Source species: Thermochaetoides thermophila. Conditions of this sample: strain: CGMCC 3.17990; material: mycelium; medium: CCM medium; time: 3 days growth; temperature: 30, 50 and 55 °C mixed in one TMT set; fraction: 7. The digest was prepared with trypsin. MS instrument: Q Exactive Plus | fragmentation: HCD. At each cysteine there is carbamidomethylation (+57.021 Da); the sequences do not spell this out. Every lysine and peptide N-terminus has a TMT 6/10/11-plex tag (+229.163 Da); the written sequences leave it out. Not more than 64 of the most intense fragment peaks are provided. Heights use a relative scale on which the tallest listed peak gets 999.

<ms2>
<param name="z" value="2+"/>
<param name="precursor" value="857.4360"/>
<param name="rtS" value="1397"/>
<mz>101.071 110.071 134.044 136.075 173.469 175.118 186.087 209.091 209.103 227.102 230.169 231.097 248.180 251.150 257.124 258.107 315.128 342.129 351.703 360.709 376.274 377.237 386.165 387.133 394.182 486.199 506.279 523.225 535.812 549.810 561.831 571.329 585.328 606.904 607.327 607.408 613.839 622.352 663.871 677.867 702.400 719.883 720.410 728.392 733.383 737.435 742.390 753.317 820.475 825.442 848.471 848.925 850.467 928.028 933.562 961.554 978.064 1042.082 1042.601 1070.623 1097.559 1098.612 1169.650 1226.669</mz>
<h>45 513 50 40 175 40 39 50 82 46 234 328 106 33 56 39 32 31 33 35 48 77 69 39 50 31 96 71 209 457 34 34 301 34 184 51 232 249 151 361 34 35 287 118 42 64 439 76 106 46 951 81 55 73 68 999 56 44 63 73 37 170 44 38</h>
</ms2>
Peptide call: FETLQLHAGQEPD - 99%
Chemical formula: C73[13C]4H117N18[15N]O25
Theoretical neutral mass: 1712.8573 Da
Error: +0.1 ppm
Matched intensity: 78%
Cleavages seen: 12 of 12
Neutral mass: 1712.857 Da
Peptide ends: one end was not made by the enzyme
Stretches of unproven order: none
Ion assignments:
  134.04 y1
  231.10 y2
  753.32 y7
  377.24 b1
  506.28 b2
  607.33 b3
  720.41 b4
  848.47 b5
  961.55 b6
  1098.61 b7
  549.81 b7²⁺
  1169.65 b8
  585.33 b8²⁺
  1226.67 b9
  613.84 b9²⁺
  677.87 b10²⁺
  742.39 b11²⁺
  342.13 y3-H2O
  702.40 b4-H2O
  733.38 b11-H2O²⁺
  820.48 a5
  933.56 a6
  1070.62 a7
  848.93 p-NH3²⁺
  186.09 GQ internal
  209.09 EP-H2O internal
  209.10 HA internal
  227.10 EP internal
  251.15 LH internal
  257.12 AGQ internal
  258.11 QE internal
  315.13 GQE internal
  386.17 AGQE internal
  394.18 HAGQ internal
  101.07 immonium Q
  110.07 immonium H
  230.17 intact tag